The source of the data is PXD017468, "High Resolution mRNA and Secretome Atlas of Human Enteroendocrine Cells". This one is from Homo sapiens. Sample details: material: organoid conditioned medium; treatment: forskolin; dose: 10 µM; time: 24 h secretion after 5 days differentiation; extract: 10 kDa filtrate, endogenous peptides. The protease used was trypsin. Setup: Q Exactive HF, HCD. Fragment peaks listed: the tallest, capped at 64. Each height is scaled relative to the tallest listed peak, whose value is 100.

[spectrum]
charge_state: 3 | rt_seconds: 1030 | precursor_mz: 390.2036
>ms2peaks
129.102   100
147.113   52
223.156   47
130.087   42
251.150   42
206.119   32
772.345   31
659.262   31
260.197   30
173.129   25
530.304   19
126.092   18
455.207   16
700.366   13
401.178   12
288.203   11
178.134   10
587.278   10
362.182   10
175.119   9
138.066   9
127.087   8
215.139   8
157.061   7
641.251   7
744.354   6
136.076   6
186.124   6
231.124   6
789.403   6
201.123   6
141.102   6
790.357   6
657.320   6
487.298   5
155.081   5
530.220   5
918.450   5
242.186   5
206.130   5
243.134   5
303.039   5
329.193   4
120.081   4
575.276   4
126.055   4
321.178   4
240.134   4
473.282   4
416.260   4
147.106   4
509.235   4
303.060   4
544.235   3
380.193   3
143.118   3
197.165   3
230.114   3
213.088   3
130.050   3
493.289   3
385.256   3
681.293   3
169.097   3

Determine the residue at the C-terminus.
Lysine (K)

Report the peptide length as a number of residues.
Length: 9 residues.

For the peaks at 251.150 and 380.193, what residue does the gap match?
Spacing 129.043 -> glutamate (E), residue mass 129.043.

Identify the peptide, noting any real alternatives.
HLEEERDLK - 98%

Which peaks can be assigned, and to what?
- 129.102: y1-H2O
- 130.087: y1-NH3
- 147.113: y1
- 223.156: a2
- 242.186: y2-H2O
- 251.150: b2
- 260.197: y2
- 362.182: b3-H2O
- 380.193: b3
- 401.178: int ERD
- 455.207: b7 2+
- 509.235: b4
- 530.220: int EERD
- 544.235: int EEER
- 789.403: y6
- 918.450: y7

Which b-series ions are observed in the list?
b2, b3, b4 and b7.

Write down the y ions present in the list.
y1, y2, y6 and y7.

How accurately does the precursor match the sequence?
The theoretical m/z is 390.2034, which gives an error of +0.5 ppm.